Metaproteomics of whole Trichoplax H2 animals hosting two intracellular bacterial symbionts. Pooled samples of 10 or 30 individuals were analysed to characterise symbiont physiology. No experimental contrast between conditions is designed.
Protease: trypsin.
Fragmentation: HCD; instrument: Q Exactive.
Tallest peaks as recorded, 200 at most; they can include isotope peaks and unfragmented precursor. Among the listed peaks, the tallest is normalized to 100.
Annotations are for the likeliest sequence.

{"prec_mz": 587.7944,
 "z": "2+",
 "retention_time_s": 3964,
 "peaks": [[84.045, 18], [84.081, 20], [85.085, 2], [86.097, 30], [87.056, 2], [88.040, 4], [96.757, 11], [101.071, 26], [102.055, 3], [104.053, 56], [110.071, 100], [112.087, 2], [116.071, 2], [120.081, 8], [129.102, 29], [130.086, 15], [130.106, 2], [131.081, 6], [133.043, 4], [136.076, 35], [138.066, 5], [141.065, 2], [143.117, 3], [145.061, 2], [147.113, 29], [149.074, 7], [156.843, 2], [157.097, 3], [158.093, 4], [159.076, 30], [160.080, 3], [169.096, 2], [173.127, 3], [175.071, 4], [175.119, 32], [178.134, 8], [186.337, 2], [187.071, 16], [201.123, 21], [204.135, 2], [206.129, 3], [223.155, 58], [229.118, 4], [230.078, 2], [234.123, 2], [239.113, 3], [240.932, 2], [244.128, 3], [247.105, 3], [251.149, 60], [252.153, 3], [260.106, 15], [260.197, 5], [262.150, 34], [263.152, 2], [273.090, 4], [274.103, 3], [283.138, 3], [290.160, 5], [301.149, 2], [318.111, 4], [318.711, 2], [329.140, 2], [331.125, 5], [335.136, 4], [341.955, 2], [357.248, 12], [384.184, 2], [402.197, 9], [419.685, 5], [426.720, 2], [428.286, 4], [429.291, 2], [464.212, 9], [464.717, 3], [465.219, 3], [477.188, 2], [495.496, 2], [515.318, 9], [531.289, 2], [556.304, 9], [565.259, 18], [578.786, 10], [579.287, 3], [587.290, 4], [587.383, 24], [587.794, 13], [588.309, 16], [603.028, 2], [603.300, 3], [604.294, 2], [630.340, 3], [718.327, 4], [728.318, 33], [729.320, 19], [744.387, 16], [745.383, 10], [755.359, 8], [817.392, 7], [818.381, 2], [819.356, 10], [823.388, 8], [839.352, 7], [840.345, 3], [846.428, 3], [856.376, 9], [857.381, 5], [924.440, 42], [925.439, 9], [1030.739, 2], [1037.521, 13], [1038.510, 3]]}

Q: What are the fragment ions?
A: 175.119 = y1 +R, 531.289 = y4 +NIE, 823.388 = y6 +YE, 924.440 = y7 +T, 1037.521 = y8 +L, 251.149 = b2 +HL, 158.093 = y1-NH3, 223.155 = a2, 578.786 = prec-H2O++, 587.794 = prec++, 84.045 = immonium E-H2O, 86.097 = immonium L/I, 87.056 = immonium N, 102.055 = immonium E, 110.071 = immonium H, 112.087 = immonium R-NH3, 136.076 = immonium Y, 252.153 = b2 isotope, 579.287 = prec-H2O++ isotope, 925.439 = y7 isotope

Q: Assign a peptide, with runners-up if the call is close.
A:
#1 HLTYENIER (prob. 0.98)
Likely also present: DAMQYTSDSR/2 at m/z 587.25, with 187.071 = b2, 262.150 = y2, 318.111 = b3, 464.212 = y4, 565.259 = y5, 728.318 = y6, 856.376 = y7